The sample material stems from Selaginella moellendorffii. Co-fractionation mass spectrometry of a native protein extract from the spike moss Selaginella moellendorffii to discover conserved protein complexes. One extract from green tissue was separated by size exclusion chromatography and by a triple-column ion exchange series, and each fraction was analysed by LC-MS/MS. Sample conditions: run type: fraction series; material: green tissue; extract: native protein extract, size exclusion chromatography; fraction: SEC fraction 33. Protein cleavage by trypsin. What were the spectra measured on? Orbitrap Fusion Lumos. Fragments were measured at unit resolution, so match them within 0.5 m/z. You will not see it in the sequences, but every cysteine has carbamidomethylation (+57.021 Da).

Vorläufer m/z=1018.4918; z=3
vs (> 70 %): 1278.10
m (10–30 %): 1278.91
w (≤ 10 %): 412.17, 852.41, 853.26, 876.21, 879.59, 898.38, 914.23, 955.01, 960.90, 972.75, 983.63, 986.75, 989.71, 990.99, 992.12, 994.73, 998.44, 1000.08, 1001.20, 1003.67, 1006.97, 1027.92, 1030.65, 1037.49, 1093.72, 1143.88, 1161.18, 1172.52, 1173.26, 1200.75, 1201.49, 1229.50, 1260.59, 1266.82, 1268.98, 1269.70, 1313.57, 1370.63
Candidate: AGDANAPGGGTIENAPHGTVHVWTGSAAAPNR (0.45); AGDANAPGGGTLENAPHGTVHVWTGSAAAPNR (0.45)
Leucine and isoleucine cannot be told apart here.
Measured neutral mass: 3052.454 Da
Assigned peaks (first sequence):
* 1030.65 = y10
* 1266.82 = y12 +HV
* 879.59 = y17++
* 1200.75 = y24++
* 1278.10 = y26++ +PG
* 412.17 = b5-NH3